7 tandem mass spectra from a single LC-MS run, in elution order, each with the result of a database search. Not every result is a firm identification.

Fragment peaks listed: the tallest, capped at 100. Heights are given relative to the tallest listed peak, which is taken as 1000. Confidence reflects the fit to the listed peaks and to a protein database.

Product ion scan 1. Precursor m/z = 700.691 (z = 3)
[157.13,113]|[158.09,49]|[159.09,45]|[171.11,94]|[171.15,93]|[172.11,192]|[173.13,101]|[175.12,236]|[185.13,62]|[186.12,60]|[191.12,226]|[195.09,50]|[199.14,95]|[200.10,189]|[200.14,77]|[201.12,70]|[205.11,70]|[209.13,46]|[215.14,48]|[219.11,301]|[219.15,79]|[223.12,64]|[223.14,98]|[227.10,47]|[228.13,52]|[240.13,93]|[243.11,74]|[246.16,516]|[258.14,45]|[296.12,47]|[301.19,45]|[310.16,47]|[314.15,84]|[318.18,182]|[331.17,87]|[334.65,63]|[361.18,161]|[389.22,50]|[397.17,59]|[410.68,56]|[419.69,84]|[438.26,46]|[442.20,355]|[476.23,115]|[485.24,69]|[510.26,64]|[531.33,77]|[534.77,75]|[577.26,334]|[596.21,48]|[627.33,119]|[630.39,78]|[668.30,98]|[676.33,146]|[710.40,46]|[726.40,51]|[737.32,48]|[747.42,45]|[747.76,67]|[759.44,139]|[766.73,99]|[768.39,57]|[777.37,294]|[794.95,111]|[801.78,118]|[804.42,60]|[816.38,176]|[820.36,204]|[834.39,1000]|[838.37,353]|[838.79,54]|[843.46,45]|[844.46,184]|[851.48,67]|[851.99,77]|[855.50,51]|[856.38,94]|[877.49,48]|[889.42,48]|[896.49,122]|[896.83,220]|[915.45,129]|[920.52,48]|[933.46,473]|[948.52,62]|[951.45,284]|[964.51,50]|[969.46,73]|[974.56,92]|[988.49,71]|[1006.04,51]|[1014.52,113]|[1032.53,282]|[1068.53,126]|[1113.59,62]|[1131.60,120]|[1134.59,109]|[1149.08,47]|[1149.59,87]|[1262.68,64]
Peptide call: [Carbamidomethyl]-AANQPESTIVVVGTVTDDAR (confidence 60%)
Ion assignments: 158.09 y1-NH3 | 171.15 internal-VV-CO | 172.11 a2 | 173.13 internal-TV-CO | 175.12 y1 | 199.14 internal-VV | 200.10 b2 | 201.12 internal-TV | 215.14 internal-TI | 227.10 internal-PE | 240.13 internal-VGT-H2O | 243.11 internal-NQ | 246.16 y2 | 258.14 internal-VGT | 314.15 b3 | 361.18 y3 | 442.20 b4 | 577.26 y5 | 627.33 internal-PESTIV | 668.30 b6 | 676.33 y6 | 737.32 b7-H2O | 777.37 y7 | 816.38 y8-H2O | 834.39 y8 | 838.37 b8-H2O | 856.38 b8 | 915.45 y9-H2O | 933.46 y9 | 951.45 b9-H2O | 969.46 b9 | 1014.52 y10-H2O | 1032.53 y10 | 1068.53 b10 | 1113.59 y11-H2O | 1131.60 y11 | 1149.59 b11-H2O

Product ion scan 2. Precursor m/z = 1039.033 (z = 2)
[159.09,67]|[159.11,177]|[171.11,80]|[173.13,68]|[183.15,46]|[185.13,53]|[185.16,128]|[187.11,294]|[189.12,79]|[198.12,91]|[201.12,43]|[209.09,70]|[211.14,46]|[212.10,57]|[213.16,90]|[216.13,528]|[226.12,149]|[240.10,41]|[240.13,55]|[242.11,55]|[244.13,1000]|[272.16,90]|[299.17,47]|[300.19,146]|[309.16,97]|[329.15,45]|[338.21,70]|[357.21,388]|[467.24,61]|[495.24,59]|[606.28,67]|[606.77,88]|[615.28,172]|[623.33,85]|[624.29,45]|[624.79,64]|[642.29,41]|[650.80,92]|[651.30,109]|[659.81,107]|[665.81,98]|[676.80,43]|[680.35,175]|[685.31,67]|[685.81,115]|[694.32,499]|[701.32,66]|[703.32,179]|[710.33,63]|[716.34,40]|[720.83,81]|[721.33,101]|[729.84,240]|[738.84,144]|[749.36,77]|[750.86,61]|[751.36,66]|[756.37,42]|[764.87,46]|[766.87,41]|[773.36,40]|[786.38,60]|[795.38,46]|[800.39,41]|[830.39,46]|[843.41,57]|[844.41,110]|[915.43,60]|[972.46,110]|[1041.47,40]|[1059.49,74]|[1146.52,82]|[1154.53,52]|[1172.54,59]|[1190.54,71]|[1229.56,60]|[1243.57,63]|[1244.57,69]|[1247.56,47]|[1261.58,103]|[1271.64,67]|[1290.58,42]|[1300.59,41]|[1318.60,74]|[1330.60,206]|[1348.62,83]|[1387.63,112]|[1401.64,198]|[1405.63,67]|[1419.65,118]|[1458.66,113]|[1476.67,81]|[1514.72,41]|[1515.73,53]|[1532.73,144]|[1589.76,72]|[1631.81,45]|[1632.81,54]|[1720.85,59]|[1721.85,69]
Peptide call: [Carbamidomethyl]-SVLPPNWKYESSTASALVA (confidence 40%)
Ion assignments: 159.09 imm(W) | 171.11 y2-H2O | 189.12 y2 | 216.13 a2 | 226.12 b2-H2O | 244.13 b2 | 272.16 internal-SAL | 309.16 internal-PPN | 357.21 b3 | 495.24 internal-PPNW | 623.33 internal-PPNWK | 800.39 b14-H2O++ | 1271.64 b10 | 1720.85 y16 | 1721.85 y16 M+1

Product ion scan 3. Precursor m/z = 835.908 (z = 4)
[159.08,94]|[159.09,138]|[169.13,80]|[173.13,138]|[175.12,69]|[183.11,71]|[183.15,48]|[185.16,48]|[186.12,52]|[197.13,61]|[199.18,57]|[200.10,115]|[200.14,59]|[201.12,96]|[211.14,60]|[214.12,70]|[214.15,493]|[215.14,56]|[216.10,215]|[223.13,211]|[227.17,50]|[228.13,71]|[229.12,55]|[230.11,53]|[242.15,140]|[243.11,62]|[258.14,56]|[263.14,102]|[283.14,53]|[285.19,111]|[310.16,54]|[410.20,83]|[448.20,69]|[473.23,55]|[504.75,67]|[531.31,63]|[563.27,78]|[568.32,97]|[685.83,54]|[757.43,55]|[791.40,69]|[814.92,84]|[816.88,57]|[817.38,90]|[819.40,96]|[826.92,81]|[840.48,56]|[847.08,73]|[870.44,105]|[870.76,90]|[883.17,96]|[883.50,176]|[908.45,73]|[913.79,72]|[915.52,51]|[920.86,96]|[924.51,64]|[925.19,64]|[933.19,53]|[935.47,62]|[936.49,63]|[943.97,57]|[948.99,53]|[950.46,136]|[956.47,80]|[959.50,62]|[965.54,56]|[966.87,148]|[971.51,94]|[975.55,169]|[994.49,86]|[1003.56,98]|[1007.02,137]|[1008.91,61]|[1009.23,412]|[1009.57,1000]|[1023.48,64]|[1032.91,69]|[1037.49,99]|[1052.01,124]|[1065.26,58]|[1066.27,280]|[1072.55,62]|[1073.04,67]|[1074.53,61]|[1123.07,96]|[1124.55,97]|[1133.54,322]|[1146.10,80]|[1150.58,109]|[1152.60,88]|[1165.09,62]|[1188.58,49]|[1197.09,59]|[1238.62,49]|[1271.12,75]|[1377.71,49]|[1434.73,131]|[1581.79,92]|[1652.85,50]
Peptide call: SATNVEQAFM[Oxidation]TMAAEIKNRVGPPSSATDNASK via the M+1 peak (confidence 80%)
Ion assignments: 159.08 b2 | 473.23 b5 | 814.92 y16++ | 847.08 y24+++ | 870.76 y25+++ | 956.47 y27+++ | 971.51 y19++ | 1007.02 y20++ | 1072.55 y21++ | 1123.07 y22++ | 1124.55 b21-H2O++ | 1133.54 b21++

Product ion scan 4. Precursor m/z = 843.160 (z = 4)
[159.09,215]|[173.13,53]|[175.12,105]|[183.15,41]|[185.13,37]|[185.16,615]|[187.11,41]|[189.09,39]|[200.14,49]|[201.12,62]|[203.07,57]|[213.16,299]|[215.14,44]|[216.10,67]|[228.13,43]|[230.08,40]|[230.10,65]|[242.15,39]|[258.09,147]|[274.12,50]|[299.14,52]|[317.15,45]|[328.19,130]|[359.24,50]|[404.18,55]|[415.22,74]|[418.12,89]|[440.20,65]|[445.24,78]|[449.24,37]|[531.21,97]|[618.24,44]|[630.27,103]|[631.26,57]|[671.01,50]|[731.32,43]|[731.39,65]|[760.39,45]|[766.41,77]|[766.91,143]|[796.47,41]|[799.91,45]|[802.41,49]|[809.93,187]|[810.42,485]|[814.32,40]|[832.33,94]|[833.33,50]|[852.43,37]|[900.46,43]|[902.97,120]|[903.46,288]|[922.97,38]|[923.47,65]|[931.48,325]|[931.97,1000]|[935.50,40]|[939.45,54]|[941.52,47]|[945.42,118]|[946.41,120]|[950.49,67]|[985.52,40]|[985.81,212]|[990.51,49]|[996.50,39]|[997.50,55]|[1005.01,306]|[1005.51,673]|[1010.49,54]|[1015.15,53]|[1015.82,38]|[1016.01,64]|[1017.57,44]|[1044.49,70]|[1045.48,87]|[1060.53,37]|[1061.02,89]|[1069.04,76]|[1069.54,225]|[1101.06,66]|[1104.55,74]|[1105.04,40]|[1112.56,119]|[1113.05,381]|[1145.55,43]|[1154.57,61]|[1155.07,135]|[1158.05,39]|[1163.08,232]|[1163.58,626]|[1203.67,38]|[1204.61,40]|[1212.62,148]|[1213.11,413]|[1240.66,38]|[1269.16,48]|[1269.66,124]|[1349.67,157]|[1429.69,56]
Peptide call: LVDSPC[Carbamidomethyl]C[Carbamidomethyl]IVTSQFGWSANMERIMKAQ[Deamidated]ALR (confidence 50%) or LVDSPC[Carbamidomethyl]C[Carbamidomethyl]IVTSQFGWSAN[Deamidated]MERIMKAQALR (confidence 40%)
Ion assignments, assuming the first: 159.09 imm(W) | 173.13 internal-VT-CO | 175.12 y1 | 185.13 internal-AL | 185.16 a2 | 189.09 internal-TS | 200.14 internal-KA | 201.12 internal-VT | 203.07 internal-DS | 213.16 b2 | 216.10 internal-SQ | 230.10 internal-PC[Carbamidomethyl]-CO | 258.09 internal-PC[Carbamidomethyl] | 274.12 internal-C[Carbamidomethyl]I | 299.14 internal-TSQ-H2O | 317.15 internal-TSQ | 328.19 b3 | 359.24 y3 | 415.22 b4 | 418.12 internal-PC[Carbamidomethyl]C[Carbamidomethyl] | 531.21 internal-PC[Carbamidomethyl]C[Carbamidomethyl]I | 630.27 internal-PC[Carbamidomethyl]C[Carbamidomethyl]IV | 731.32 internal-PC[Carbamidomethyl]C[Carbamidomethyl]IVT | 731.39 y12++ | 766.91 y13++ | 810.42 y14++ | 814.32 b7-H2O | 832.33 b7 | 903.46 y15++ | 922.97 y16-H2O++ | 923.47 y16-NH3++ | 931.97 y16++ | 945.42 b8 | 985.81 y25+++ | 996.50 y17-H2O++ | 1005.51 y17++ | 1044.49 b9 | 1045.48 b9 M+1 | 1060.53 y18-H2O++ | 1061.02 y18-NH3++ | 1069.54 y18++ | 1113.05 y19++ | 1154.57 y20-H2O++ | 1155.07 y20-NH3++ | 1163.58 y20++ | 1204.61 y21-NH3++ | 1213.11 y21++ | 1269.66 y22++ | 1349.67 y23++ | 1429.69 y24++

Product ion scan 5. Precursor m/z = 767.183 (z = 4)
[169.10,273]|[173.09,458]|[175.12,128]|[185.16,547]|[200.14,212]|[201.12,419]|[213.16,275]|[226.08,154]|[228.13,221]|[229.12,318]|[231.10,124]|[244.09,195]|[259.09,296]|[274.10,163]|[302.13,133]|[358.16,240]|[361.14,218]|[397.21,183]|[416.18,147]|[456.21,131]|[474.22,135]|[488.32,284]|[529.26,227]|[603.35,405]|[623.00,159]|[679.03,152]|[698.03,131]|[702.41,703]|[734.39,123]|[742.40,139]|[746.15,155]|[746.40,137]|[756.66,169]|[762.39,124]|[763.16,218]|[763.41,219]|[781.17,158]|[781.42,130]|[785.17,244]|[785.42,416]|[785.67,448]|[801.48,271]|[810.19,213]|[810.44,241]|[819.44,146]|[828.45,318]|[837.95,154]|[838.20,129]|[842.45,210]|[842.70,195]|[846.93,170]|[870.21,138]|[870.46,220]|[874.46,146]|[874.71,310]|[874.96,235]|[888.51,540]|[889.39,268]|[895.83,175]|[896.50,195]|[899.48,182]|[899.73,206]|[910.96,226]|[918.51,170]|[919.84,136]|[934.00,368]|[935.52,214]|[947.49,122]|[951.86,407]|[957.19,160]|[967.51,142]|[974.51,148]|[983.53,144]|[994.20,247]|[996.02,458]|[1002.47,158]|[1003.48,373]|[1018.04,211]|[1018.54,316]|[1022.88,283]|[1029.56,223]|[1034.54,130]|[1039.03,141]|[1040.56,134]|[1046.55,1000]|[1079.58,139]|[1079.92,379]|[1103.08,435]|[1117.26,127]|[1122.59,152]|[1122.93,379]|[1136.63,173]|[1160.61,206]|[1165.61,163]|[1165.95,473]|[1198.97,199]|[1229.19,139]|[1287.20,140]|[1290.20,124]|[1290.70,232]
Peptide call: VIPALN[Deamidated]GKLTGMAFRVPTPNVSVVDLTVR (confidence 80%)
Ion assignments: 175.12 y1 | 185.16 a2 | 213.16 b2 | 488.32 y4 | 603.35 y5 | 702.41 y6 | 801.48 y7 | 888.51 y8 | 895.83 y25+++ | 935.52 y17++ | 951.86 y27+++ | 1029.56 y19++ | 1136.63 y21++ | 1229.19 y23++

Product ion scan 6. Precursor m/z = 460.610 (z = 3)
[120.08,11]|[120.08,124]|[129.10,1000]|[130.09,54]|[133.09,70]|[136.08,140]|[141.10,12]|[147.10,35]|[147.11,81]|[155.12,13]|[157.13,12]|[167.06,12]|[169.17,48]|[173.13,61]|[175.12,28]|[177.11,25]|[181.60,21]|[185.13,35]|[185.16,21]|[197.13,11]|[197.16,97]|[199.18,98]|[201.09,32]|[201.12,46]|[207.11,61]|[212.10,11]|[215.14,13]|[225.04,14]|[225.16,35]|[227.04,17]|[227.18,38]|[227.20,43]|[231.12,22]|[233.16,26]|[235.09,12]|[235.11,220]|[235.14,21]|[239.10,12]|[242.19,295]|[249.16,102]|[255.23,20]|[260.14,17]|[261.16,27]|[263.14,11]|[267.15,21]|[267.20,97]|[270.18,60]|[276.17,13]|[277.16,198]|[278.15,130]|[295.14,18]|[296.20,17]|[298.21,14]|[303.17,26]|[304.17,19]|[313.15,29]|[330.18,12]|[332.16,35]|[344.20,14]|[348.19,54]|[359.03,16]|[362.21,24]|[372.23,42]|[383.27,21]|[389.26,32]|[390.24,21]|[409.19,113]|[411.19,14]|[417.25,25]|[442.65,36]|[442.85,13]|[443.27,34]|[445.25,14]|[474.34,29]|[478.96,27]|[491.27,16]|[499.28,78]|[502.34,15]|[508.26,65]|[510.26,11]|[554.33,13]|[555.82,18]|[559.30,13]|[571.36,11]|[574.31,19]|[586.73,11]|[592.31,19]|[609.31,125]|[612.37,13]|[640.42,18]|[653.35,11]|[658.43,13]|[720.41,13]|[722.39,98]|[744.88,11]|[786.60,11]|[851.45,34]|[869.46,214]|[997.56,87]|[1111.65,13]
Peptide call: [Carbamidomethyl]-VIIKFLTVMMK (confidence 90%)
Ion assignments: 120.08 imm(F) | 129.10 a1 | 130.09 y1-NH3 | 147.11 y1 | 173.13 internal-TV-CO | 197.13 internal-LT-H2O | 199.18 internal-II-CO | 201.12 internal-TV | 215.14 internal-LT | 227.18 internal-II | 231.12 internal-VM | 233.16 internal-FL-CO | 242.19 a2 | 260.14 y2-H2O | 261.16 internal-FL | 270.18 b2 | 276.17 internal-KF | 278.15 y2 | 332.16 internal-TVM | 344.20 internal-FLT-H2O | 362.21 internal-FLT | 383.27 b3 | 389.26 internal-IKF | 409.19 y3 | 445.25 internal-LTVM | 499.28 y8++ | 502.34 internal-IIKF | 508.26 y4 | 555.82 y9++ | 609.31 y5 | 612.37 y10++ | 640.42 b5-H2O | 658.43 b5 | 722.39 y6 | 851.45 y7-H2O | 869.46 y7 | 997.56 y8

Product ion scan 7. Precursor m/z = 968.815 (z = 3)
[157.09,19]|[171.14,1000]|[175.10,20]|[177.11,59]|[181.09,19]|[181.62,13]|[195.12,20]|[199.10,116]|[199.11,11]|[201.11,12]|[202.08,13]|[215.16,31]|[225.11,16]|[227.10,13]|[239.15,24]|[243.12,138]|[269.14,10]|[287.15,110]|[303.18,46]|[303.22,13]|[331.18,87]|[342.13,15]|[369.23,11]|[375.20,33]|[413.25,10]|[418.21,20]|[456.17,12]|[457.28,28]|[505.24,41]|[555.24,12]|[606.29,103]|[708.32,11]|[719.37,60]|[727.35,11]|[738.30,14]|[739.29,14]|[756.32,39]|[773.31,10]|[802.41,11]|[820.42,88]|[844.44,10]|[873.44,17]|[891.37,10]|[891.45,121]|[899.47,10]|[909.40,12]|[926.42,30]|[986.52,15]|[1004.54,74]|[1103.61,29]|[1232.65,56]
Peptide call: SNPEN[Deamidated]NVGLMTLSNTVEVLATLTSDAGR (confidence 50%) or SNPENN[Deamidated]VGLMTLSNTVEVLATLTSDAGR (confidence 25%) or SN[Deamidated]PENNVGLMTLSNTVEVLATLTSDAGR (confidence 5%)
Ion assignments, assuming the first: 202.08 b2 | 303.18 y3 | 342.13 internal-PEN[Deamidated] | 418.21 y4 | 456.17 internal-NPEN[Deamidated] | 505.24 y5 | 606.29 y6 | 719.37 y7 | 738.30 b7-H2O | 739.29 b7-NH3 | 756.32 b7 | 802.41 y8-H2O | 820.42 y8 | 873.44 y9-H2O | 891.45 y9 | 909.40 b9-NH3 | 926.42 b9 | 986.52 y10-H2O | 1004.54 y10 | 1103.61 y11 | 1232.65 y12

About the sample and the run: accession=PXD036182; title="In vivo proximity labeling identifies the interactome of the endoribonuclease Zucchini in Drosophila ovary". Species: Drosophila melanogaster. The sample: material: ovary; genotype: transgenic Zucchini-TurboID; treatment: bait: Zucchini-TurboID; extract: streptavidin-enriched biotinylated peptides. Digestion enzyme: trypsin. Spectra were acquired by HCD fragmentation; the instrument was Orbitrap Eclipse.